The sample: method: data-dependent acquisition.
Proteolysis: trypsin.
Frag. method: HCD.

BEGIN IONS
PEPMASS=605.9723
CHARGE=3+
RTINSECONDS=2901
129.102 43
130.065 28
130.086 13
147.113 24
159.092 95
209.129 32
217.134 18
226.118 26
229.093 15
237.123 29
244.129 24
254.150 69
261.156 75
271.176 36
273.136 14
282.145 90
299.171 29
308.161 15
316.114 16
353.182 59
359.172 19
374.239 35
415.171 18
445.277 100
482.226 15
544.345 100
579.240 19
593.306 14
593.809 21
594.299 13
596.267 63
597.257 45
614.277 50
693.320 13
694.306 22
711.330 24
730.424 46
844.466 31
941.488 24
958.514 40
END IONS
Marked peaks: 147.113 (y1 +K), 261.156 (y2 +N), 374.239 (y3 +L), 445.277 (y4 +A), 544.345 (y5 +V), 730.424 (y6 +W), 844.466 (y7 +N), 958.514 (y8 +N), 299.171 (b2 +(+57.02)-QL), 614.277 (b5 +AED), 711.330 (b6 +P), 129.102 (y1-H2O), 130.086 (y1-NH3), 244.129 (y2-NH3), 941.488 (y8-NH3), 593.306 (y10-NH3 2+), 282.145 (b2-NH3), 353.182 (b3-NH3), 482.226 (b4-NH3), 596.267 (b5-H2O), 597.257 (b5-NH3), 693.320 (b6-H2O), 694.306 (b6-NH3), 271.176 (a2), 229.093 (NN internal), 316.114 (AED internal), 359.172 (PFN internal), 415.171 (NNW internal), 159.092 (W immonium)
Leading candidate: (+57.02)-QLAEDPFNNWVALNK
Assignment confidence: very low, 35%